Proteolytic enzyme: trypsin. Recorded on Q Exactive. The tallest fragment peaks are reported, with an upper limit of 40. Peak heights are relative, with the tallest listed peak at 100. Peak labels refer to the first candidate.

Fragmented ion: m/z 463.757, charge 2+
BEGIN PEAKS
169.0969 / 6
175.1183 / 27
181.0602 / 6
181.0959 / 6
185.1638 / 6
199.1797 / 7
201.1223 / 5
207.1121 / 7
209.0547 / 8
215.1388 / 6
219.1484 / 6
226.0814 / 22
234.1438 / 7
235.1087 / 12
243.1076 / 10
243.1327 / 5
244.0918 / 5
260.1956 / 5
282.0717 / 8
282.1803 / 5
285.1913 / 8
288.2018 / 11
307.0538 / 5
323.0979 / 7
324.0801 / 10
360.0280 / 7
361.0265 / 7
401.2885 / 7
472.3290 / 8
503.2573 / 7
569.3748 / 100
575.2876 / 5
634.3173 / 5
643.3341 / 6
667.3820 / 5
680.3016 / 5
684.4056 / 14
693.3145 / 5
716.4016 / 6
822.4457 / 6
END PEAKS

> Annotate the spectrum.
169.0969  internal PA
175.1183  y1
226.0814  b2-NH3
243.1076  b2
244.0918  internal QD
282.1803  internal PAL
285.1913  y5++
288.2018  y2
401.2885  y3
569.3748  y5
684.4056  y6

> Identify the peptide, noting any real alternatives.
NQDPALLR
Est. probability: 99%